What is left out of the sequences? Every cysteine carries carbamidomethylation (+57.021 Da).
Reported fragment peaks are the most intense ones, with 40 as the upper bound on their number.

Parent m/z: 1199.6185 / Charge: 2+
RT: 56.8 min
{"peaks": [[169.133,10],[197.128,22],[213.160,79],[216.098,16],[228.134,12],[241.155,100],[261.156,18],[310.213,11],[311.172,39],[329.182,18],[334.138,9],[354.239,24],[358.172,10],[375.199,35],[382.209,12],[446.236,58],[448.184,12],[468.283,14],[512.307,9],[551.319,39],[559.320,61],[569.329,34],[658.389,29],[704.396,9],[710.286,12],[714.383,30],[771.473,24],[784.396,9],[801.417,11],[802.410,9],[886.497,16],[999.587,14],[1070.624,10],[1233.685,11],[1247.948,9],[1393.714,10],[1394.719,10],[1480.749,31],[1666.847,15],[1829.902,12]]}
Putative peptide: (+26)-TIINTYSVSCYALDIVLANNK (85%); else anything else (15%)
PTMs: an acetaldehyde adduct on the N-terminus | Monoisotopic mass: 2397.2250 Da | Error: -1.1 ppm | Bond coverage: 17 of 20 | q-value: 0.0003 | From protein: Hypothetical lipoprotein (Fjoh_1393, A5FK44) | Protein's organism: Flavobacterium johnsoniae | Observed mass: 2397.222 Da | Residues the ladder does not order: T1-I2, S7-V8, N20-K21
Fragment annotation:
m/z 213.16: a2
m/z 216.10: int(NT)
m/z 228.13: int(IN)
m/z 241.16: b2
m/z 261.16: y2
m/z 311.17: int(INT-H2O)
m/z 329.18: int(INT)
m/z 354.24: b3
m/z 358.17: y3-NH3
m/z 375.20: y3
m/z 446.24: y4
m/z 468.28: b4
m/z 551.32: b5-H2O
m/z 559.32: y5
m/z 569.33: b5
m/z 658.39: y6
m/z 714.38: b6-H2O
m/z 771.47: y7
m/z 801.42: b7-H2O
m/z 886.50: y8
m/z 999.59: y9
m/z 1070.62: y10
m/z 1233.69: y11
m/z 1393.71: y12
m/z 1394.72: y12 iso1
m/z 1480.75: y13
m/z 1666.85: y15
m/z 1829.90: y16

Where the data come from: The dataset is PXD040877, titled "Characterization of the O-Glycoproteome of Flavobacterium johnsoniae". Biological source: Flavobacterium johnsoniae UW101. The protease here was trypsin. The measurements were made on Orbitrap Fusion Lumos.